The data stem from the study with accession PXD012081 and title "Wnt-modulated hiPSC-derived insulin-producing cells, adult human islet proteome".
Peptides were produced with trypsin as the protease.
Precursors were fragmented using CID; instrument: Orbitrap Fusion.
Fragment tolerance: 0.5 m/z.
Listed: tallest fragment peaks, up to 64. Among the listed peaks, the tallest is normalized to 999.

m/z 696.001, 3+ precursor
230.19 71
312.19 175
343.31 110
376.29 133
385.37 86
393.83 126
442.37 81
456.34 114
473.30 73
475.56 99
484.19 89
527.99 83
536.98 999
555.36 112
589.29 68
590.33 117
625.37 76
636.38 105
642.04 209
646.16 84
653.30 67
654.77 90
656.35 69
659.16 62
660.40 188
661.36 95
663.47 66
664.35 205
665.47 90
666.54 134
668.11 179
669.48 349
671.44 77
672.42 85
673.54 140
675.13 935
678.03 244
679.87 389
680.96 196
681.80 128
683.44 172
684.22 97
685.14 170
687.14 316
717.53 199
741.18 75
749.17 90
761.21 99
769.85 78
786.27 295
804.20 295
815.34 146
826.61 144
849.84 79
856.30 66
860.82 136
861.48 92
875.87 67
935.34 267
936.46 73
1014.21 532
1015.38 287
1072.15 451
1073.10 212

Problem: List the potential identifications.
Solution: [TMT6plex]-DENESPIPC[Carbamidomethyl]FLAGDHR [near certain, 99%]

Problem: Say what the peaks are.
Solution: y2 (312.19) | y4 (484.19) | y9++ (536.98) | b9++ (636.38) | y11++ (642.04) | y6 (668.11) | y12++ (685.14) | b5-H2O (786.27) | b5 (804.20) | y7 (815.34) | b7 (1014.21) | b7 13C (1015.38) | y9 (1072.15) | y9 13C (1073.10)

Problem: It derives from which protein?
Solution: Peroxidasin homolog (PXDN, Q92626), residues 962 to 977.